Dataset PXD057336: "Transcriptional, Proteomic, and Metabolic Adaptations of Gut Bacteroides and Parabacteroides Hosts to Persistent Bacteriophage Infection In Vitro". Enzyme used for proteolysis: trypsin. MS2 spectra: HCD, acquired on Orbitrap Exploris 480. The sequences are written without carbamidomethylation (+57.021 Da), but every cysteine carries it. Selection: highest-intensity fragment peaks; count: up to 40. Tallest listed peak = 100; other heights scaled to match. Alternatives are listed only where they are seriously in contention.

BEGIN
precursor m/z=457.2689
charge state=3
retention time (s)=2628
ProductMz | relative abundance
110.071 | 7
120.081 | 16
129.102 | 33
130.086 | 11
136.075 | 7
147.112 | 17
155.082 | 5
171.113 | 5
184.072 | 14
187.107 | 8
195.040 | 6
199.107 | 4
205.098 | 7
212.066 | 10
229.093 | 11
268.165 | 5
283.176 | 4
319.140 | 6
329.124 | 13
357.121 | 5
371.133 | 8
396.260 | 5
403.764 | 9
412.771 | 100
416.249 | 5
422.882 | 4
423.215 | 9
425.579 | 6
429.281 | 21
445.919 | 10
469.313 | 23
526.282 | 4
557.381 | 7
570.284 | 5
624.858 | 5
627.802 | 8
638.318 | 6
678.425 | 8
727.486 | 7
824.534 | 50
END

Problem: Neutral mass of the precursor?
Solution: It comes to 1368.785 Da, via (m/z − 1.00728) × 3.

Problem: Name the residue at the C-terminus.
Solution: The residue is lysine (K).

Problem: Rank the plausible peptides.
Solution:
* NNGFIPGIKPGKK, 0.99

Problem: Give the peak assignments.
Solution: 147.11 is y1, 429.28 is y4, 557.38 is y5, 727.49 is y7, 824.53 is y8, 412.77 is y8^2+, 469.31 is y9^2+, 229.09 is b2, 129.10 is y1-18, 130.09 is y1-17, 212.07 is b2-17, 155.08 is int. PG, 171.11 is int. GI, 205.10 is int. GF, 268.17 is int. IPG, 283.18 is int. KPG, 319.14 is int. NGF, 396.26 is int. PGIK, 120.08 is Imm-F

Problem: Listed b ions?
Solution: b2.